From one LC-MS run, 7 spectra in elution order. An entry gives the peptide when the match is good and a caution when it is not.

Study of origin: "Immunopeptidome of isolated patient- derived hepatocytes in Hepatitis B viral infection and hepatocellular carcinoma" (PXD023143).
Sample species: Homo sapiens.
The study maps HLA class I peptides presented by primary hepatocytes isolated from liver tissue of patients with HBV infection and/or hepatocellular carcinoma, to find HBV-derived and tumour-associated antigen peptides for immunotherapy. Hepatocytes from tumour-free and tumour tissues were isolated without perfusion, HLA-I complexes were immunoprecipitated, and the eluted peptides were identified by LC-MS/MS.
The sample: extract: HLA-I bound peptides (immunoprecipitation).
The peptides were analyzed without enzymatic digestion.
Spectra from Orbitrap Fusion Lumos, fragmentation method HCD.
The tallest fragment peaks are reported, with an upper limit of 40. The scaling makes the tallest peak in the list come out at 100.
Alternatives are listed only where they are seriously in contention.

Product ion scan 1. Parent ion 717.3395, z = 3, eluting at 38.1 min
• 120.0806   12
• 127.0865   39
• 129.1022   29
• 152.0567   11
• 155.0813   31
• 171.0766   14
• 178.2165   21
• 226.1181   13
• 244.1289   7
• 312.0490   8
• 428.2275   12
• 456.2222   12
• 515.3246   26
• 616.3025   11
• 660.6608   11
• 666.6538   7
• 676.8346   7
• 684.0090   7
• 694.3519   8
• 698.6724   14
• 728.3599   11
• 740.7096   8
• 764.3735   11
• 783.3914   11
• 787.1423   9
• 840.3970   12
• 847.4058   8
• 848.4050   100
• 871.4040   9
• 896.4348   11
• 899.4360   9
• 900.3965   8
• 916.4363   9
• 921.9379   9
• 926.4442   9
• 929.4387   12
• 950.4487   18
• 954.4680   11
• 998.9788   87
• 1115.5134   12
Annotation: none made
Possible identities: no confident match
Neutral mass: 2148.997 Da

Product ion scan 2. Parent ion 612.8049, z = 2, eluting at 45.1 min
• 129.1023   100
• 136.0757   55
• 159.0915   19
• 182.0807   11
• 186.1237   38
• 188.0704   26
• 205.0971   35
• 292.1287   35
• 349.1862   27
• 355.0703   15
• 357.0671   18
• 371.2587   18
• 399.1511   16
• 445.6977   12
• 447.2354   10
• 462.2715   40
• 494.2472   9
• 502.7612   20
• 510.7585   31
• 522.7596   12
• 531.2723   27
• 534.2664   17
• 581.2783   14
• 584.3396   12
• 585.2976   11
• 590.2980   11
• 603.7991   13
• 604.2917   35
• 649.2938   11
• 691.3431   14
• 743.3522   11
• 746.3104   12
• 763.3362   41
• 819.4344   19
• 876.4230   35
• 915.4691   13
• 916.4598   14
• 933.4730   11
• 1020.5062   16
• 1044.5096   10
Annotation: none made
Possible identities: none found
Neutral mass: 1223.595 Da

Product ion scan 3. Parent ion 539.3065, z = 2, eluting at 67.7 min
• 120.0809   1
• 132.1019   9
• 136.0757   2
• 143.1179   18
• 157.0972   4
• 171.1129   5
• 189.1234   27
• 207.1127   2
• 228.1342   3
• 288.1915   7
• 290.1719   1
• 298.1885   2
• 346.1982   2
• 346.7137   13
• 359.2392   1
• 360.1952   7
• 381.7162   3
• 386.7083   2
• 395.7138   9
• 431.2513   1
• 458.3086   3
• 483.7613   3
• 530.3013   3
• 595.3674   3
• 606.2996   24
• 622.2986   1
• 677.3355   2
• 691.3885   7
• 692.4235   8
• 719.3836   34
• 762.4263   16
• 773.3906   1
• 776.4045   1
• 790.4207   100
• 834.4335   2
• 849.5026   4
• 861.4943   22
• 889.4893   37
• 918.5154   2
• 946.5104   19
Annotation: [(132.1019, "y1 +I"), (189.1234, "y2 +G"), (288.1915, "y3 +V"), (606.2996, "b5"), (719.3836, "b6 +I"), (360.1952, "b6(2+)"), (790.4207, "b7 +A"), (395.7138, "b7(2+)"), (889.4893, "b8 +V"), (946.5104, "b9 +G"), (171.1129, "y2-18"), (773.3906, "b7-17"), (386.7083, "b7-18(2+)"), (691.3885, "a6"), (762.4263, "a7"), (861.4943, "a8"), (918.5154, "a9"), (530.3013, "precursor-18(2+)"), (157.0972, "int. VG"), (228.1342, "int. AVG"), (120.0809, "imm. F")]
Possible identities:
1. RQSSFIAVGI: highly likely, 95%
Intensity explained: 82%
Neutral mass: 1076.598 Da

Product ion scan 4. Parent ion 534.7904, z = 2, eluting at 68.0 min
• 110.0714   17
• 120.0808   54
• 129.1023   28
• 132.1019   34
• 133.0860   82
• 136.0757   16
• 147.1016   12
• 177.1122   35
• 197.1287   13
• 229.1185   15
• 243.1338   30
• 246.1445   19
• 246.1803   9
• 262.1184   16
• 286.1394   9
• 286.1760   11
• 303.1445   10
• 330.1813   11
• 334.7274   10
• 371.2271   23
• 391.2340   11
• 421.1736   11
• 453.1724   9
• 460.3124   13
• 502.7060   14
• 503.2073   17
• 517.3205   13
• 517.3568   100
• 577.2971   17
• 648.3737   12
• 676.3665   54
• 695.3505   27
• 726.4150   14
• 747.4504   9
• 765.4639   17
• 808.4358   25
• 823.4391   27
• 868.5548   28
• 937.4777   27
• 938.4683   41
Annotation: [(132.1019, "y1 +I"), (246.1445, "y2 +N"), (391.2340, "b3 +KYV"), (577.2971, "b5 +GE"), (676.3665, "b6 +V"), (823.4391, "b7 +F"), (937.4777, "b8 +N"), (229.1185, "y2-17"), (648.3737, "a6"), (286.1394, "int. VGE"), (120.0808, "imm. F"), (136.0757, "imm. Y")]
Possible identities:
1. KYVGEVFNI: highly likely, 90%
Intensity explained: 31%
Neutral mass: 1067.566 Da

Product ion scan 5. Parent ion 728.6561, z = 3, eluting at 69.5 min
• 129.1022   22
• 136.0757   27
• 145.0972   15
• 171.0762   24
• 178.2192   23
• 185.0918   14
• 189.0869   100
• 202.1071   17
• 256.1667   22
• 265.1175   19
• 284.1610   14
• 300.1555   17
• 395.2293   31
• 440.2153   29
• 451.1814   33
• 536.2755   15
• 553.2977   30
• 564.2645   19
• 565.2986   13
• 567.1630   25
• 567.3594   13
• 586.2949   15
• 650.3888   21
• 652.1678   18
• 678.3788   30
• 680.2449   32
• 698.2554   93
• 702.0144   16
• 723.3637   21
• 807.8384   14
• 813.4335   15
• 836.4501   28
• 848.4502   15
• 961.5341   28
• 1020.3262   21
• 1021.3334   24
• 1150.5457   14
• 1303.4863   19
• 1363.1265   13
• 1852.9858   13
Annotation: none made
Possible identities: unknown
Neutral mass: 2182.946 Da

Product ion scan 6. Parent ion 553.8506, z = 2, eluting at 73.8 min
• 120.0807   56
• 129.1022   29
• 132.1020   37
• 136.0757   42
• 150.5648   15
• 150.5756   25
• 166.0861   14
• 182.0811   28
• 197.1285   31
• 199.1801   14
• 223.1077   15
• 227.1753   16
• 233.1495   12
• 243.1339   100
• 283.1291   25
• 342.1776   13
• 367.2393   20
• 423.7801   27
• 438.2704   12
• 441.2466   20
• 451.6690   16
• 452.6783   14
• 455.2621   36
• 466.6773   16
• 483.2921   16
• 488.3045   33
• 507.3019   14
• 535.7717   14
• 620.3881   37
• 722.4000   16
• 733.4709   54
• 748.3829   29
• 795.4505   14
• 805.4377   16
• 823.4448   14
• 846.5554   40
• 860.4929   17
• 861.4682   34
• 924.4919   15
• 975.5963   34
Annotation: [(132.1020, "y1 +I"), (507.3019, "b4"), (620.3881, "b5 +L"), (733.4709, "b6 +L"), (367.2393, "b6(2+)"), (846.5554, "b7 +L"), (423.7801, "b7(2+)"), (975.5963, "b8 +E"), (488.3045, "b8(2+)"), (243.1339, "y2-18")]
Possible identities:
1. KQHILLLEI: highly likely, 90%
Intensity explained: 38%
Neutral mass: 1105.687 Da

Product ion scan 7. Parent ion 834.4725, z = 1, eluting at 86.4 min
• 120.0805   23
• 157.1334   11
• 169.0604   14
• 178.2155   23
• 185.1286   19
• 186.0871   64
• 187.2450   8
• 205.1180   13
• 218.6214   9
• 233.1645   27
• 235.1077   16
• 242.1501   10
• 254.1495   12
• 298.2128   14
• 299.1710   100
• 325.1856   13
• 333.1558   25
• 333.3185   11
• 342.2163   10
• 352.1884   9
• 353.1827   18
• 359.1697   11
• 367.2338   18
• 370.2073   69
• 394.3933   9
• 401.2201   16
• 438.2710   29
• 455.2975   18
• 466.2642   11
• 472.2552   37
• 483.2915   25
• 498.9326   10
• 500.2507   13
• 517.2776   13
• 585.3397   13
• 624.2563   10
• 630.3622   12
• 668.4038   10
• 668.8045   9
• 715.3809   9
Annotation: [(205.1180, "y2 +SV"), (352.1884, "y3 +F"), (186.0871, "b2 +GQ"), (299.1710, "b3 +L"), (370.2073, "b4 +A"), (483.2915, "b5 +L"), (630.3622, "b6 +F"), (353.1827, "b4-17"), (466.2642, "b5-17"), (455.2975, "a5"), (157.1334, "int. LA-28"), (185.1286, "int. LA"), (235.1077, "int. FS"), (242.1501, "int. QL"), (298.2128, "int. LAL"), (120.0805, "imm. F")]
Possible identities:
1. GQLALFSV: highly likely, 90%
Intensity explained: 55%
Neutral mass: 833.465 Da